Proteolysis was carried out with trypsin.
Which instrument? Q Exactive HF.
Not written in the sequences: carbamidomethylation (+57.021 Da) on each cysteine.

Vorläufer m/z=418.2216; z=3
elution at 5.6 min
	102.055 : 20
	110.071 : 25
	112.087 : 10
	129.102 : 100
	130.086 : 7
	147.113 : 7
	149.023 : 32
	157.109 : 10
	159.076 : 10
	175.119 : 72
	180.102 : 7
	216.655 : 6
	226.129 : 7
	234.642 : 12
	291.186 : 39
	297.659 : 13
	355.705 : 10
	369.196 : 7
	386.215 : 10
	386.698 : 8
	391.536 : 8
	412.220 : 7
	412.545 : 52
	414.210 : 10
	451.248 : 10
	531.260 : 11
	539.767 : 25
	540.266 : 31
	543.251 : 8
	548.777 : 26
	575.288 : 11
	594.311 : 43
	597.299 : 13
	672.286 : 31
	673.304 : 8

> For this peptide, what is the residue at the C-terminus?
Arginine, symbol R.

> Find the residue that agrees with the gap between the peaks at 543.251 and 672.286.
Measured gap 129.035 versus residue mass 129.043: a match to glutamate (E).

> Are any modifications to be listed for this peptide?
Modifications to report: none.

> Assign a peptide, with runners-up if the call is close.
RQEEELHRR [99%]

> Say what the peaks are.
102.055 [immonium E] | 110.071 [immonium H] | 112.087 [immonium R-NH3] | 157.109 [y1-H2O] | 175.119 [y1] | 226.129 [y3-NH3^2] | 234.642 [y3^2] | 291.186 [y4^2] | 355.705 [y5^2] | 386.215 [a3] | 412.220 [prec-H2O^3] | 412.545 [prec-NH3^3] | 414.210 [b3] | 451.248 [y3-NH3] | 531.260 [b8-NH3^2] | 539.767 [b8^2] | 540.266 [y8-NH3^2] | 543.251 [b4] | 548.777 [y8^2] | 672.286 [b5]

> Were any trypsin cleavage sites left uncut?
2 in total, after R1 and R8.